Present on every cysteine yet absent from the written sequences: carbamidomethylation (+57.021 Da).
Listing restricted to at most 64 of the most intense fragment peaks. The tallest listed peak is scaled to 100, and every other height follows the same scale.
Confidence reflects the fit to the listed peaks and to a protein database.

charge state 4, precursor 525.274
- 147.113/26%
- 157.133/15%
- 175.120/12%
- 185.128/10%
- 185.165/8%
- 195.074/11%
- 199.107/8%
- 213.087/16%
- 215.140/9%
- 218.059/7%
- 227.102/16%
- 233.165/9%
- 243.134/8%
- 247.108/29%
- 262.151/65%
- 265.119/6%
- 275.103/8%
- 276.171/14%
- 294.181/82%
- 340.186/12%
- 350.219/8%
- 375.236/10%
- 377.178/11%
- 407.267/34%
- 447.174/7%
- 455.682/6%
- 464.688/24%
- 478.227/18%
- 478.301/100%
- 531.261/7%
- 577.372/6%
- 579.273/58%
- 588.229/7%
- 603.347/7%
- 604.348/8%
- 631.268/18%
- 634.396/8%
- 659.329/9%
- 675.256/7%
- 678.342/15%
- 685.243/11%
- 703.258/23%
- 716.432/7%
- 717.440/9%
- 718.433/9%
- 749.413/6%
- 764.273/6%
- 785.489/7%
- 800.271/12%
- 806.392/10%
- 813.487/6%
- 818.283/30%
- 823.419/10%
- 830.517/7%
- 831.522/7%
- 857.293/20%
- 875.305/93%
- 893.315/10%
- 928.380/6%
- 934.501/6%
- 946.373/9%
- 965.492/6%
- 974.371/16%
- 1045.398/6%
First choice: VLHGHDFKPELFVTTDSR
Match probability: 99%
Formula: C95H144N26O28
Theoretical neutral mass: 2097.0643 Da
Matched intensity: 22%
Bonds covered: 9 of 17
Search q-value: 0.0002
Identified fragments:
| m/z | ion |
|---|---|
| 175.120 | y1 |
| 185.165 | a2 |
| 262.151 | y2 |
| 340.186 | int PEL |
| 350.219 | b3 |
| 377.178 | y3 |
| 447.174 | int HGHD |
| 478.227 | y4 |
| 579.273 | y5 |
| 659.329 | b6 |
| 678.342 | y6 |
| 806.392 | b7 |

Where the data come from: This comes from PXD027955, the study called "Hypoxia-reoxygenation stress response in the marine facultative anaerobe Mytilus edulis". The biological source of the sample is Mytilus edulis. Recorded for this sample: material: digestive gland mitochondria; extract: phosphoprotein enrichment; treatment: normoxic control. The digesting enzyme was trypsin. The peptides were measured on Q Exactive.